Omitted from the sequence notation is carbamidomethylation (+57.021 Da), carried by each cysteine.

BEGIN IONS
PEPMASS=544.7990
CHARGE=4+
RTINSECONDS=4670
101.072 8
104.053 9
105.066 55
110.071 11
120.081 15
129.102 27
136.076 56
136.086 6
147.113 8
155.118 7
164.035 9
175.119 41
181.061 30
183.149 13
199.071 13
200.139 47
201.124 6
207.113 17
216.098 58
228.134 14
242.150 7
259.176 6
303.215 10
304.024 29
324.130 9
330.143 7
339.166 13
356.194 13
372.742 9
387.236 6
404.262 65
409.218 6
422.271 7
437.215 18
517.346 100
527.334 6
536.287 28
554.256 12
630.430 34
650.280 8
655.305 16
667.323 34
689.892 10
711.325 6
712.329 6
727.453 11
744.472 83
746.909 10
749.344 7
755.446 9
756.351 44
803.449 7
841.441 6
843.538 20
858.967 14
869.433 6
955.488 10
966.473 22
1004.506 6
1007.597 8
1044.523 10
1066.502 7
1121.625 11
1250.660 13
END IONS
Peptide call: SQNLQLNKEDYVNIITKR
Confidence in the match: confident
Could also be: none found
PTMs: none
Formula: C94H158N28O31
Precursor mass error: +1.0 ppm
Backbone bonds with an ion: 14 of 17
Taxon: Helicobacter cinaedi
Precursor neutral mass: 2175.167 Da
Peak assignments:
y4	517.346
y6	744.472
y3	404.262
b2	216.098
Y immonium	136.076
internal NL-CO	200.139
y1	175.119
b11++	667.323
y5	630.430
y7	843.538
internal NL	228.134
y14-NH3++	858.967
y10	1250.660
b2-NH3	199.071
internal QNL	356.194
b5-NH3	554.256
y9	1121.625
y6-NH3	727.453
y12++	746.909
y11++	689.892
y2	303.215
y6++	372.742
Q immonium	101.072
internal LQ	242.150
y13++	803.449
b3	330.143
y7++	422.271
y3-NH3	387.236
y4++	259.176
Probably mixed in: HADIVMPITTSYER, charge 3, m/z 544.94; its peaks: b3 324.130, b4 437.215, b5 536.287, y5 655.305, y6 756.351, y7 869.433

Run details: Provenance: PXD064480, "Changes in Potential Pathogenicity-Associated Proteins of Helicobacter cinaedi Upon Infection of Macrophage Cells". This one is from Helicobacter cinaedi CCUG 18818 = ATCC BAA-847. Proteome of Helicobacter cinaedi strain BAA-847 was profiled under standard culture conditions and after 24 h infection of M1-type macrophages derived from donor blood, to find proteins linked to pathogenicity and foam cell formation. Sample conditions: strain: ATCC BAA-847. Proteins were cut into peptides with trypsin. Mass spectrometer used: Q Exactive HF.